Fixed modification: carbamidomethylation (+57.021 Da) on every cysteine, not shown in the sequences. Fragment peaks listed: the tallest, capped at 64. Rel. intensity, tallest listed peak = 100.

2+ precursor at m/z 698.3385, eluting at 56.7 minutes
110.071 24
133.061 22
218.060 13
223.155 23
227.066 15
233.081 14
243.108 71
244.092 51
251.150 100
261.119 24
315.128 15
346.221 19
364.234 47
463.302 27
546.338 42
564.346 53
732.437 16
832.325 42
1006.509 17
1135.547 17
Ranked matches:
#1 HLIVTPAGCGEQN 99%
Mods: only the fixed ones; Molecular formula: C58H94N18O20S; Calculated monoisotopic mass: 1394.6612 Da; Precursor mass error: +0.9 ppm; Share of listed intensity explained: 96%; Measured neutral mass: 1394.662 Da; Peptide ends: one end was not made by the enzyme; Stretches of unproven order: H1-L2, P6-A7, G8-G10
Peak identities: 133.061 is y1+, 261.119 is y2+, 832.325 is y8+, 251.150 is b2+, 364.234 is b3+, 463.302 is b4+, 564.346 is b5+, 732.437 is b7+, 1006.509 is b10+, 1135.547 is b11+, 243.108 is y2-H2O+, 244.092 is y2-NH3+, 346.221 is b3-H2O+, 546.338 is b5-H2O+, 223.155 is a2+, 218.060 is GC internal, 315.128 is GEQ internal, 110.071 is Imm-H

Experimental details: Digestion was done with trypsin. Note that the instrument was Q Exactive Plus.